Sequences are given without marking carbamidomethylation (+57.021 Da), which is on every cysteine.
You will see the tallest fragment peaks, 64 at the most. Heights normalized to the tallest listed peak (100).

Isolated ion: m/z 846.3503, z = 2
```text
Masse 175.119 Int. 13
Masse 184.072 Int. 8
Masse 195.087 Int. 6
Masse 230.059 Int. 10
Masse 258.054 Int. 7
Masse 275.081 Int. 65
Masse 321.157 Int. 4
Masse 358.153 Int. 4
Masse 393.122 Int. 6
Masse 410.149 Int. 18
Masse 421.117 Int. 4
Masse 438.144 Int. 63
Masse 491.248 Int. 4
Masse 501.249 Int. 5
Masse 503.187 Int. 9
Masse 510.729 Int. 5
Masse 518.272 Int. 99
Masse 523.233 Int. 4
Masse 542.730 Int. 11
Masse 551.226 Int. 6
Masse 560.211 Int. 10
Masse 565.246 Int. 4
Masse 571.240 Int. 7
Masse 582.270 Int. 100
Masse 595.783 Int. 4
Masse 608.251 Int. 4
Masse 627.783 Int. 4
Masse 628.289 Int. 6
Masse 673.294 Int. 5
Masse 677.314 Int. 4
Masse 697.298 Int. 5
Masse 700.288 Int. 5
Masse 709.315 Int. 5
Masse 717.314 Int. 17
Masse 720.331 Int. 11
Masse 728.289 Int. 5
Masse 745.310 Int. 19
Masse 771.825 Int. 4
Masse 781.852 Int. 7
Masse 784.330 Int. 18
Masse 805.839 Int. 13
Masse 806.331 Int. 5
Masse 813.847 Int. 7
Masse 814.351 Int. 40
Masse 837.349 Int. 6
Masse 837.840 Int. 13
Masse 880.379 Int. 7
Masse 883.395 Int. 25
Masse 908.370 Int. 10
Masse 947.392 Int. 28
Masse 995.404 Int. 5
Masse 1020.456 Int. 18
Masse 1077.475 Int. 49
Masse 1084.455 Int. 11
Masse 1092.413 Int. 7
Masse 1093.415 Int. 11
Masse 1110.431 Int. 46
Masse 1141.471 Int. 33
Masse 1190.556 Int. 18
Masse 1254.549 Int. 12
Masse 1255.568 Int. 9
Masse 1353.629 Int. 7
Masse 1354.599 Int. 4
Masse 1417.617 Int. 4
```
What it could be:
- CNYLGHYSDPM(+15.99)YR (very high, 99%)
Modified residues: oxidation on M11 | Calculated mass: 1690.6868 Da | Matched intensity: 88% | Observed mass: 1690.686 Da | Residues the ladder does not order: C1-N2, P10-Y12
Matched peaks:
```text
Masse 175.119 Int. 13 y1
Masse 184.072 Int. 8 none
Masse 195.087 Int. 6 internal GH
Masse 230.059 Int. 10 none
Masse 258.054 Int. 7 b2-NH3
Masse 275.081 Int. 65 b2
Masse 321.157 Int. 4 y2-NH3
Masse 358.153 Int. 4 internal GHY
Masse 393.122 Int. 6 none
Masse 410.149 Int. 18 a3
Masse 421.117 Int. 4 b3-NH3
Masse 438.144 Int. 63 b3
Masse 491.248 Int. 4 none
Masse 501.249 Int. 5 none
Masse 503.187 Int. 9 internal HYSD
Masse 510.729 Int. 5 y8-CH4SO++
Masse 518.272 Int. 99 y4-CH4SO
Masse 523.233 Int. 4 a4
Masse 542.730 Int. 11 y8++
Masse 551.226 Int. 6 b4
Masse 560.211 Int. 10 none
Masse 565.246 Int. 4 y4-NH3
Masse 571.240 Int. 7 y9++
Masse 582.270 Int. 100 y4
Masse 595.783 Int. 4 y10-CH4SO++
Masse 608.251 Int. 4 b5
Masse 627.783 Int. 4 y10++
Masse 628.289 Int. 6 y10++ iso1
Masse 673.294 Int. 5 none
Masse 677.314 Int. 4 y11-CH4SO++
Masse 697.298 Int. 5 y5
Masse 700.288 Int. 5 none
Masse 709.315 Int. 5 y11++
Masse 717.314 Int. 17 a6
Masse 720.331 Int. 11 y6-CH4SO
Masse 728.289 Int. 5 b6-NH3
Masse 745.310 Int. 19 b6
Masse 771.825 Int. 4 none
Masse 781.852 Int. 7 none
Masse 784.330 Int. 18 y6
Masse 805.839 Int. 13 none
Masse 806.331 Int. 5 none
Masse 813.847 Int. 7 none
Masse 814.351 Int. 40 precursor-CH4SO++
Masse 837.349 Int. 6 precursor-H2O++
Masse 837.840 Int. 13 precursor-NH3++
Masse 880.379 Int. 7 a7
Masse 883.395 Int. 25 y7-CH4SO
Masse 908.370 Int. 10 b7
Masse 947.392 Int. 28 y7
Masse 995.404 Int. 5 b8
Masse 1020.456 Int. 18 y8-CH4SO
Masse 1077.475 Int. 49 y9-CH4SO
Masse 1084.455 Int. 11 y8
Masse 1092.413 Int. 7 b9-H2O
Masse 1093.415 Int. 11 none
Masse 1110.431 Int. 46 b9
Masse 1141.471 Int. 33 y9
Masse 1190.556 Int. 18 y10-CH4SO
Masse 1254.549 Int. 12 y10
Masse 1255.568 Int. 9 none
Masse 1353.629 Int. 7 y11-CH4SO
Masse 1354.599 Int. 4 none
Masse 1417.617 Int. 4 y11
```

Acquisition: The sample was prepared from Mus musculus. Cleavage enzyme: trypsin. Which instrument and fragmentation? Q Exactive HF and HCD.